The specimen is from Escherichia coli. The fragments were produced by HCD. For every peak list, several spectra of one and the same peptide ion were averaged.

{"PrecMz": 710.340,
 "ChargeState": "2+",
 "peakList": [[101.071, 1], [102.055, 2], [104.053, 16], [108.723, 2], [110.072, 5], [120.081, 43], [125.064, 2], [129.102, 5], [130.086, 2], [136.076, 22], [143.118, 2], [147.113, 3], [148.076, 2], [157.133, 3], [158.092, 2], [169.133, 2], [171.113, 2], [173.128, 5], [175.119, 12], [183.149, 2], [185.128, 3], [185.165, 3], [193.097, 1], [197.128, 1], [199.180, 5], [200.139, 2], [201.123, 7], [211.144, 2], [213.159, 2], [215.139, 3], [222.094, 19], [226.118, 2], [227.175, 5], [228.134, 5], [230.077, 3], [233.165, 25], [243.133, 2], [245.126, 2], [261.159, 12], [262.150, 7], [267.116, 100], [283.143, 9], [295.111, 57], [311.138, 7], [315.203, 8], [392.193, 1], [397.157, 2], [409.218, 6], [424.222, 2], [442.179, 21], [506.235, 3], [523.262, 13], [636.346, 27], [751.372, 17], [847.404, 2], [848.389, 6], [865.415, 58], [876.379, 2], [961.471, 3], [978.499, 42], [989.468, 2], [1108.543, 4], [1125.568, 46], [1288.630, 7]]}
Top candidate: MYFLNDLNFSR (almost certain)
Calculated monoisotopic mass: 1418.6653 Da | Explained intensity: 84% | Bonds covered: 10 of 10 | Protein's organism: Escherichia coli | Order not fixed by the main ion series: none
Ion assignments: 267.116 = a2, 865.415 = y7, 295.111 = b2, 1125.568 = y9, 120.081 = Imm-F, 978.499 = y8, 636.346 = y5, 233.165 = internal FL-CO, 136.076 = Imm-Y, 442.179 = b3, 751.372 = y6, 104.053 = Imm-M, 523.262 = y4, 261.159 = internal FL, 175.119 = y1, 283.143 = internal YF-CO, 1288.630 = y10, 311.138 = internal YF, 262.150 = y2, 409.218 = y3, 848.389 = y7-NH3, 228.134 = internal LN, 1108.543 = y9-NH3, 961.471 = y8-NH3, 230.077 = internal ND, 506.235 = y4-NH3, 245.126 = y2-NH3, 200.139 = internal LN-CO, 158.092 = y1-NH3, 424.222 = internal YFL, 847.404 = y7-H2O, 392.193 = y3-NH3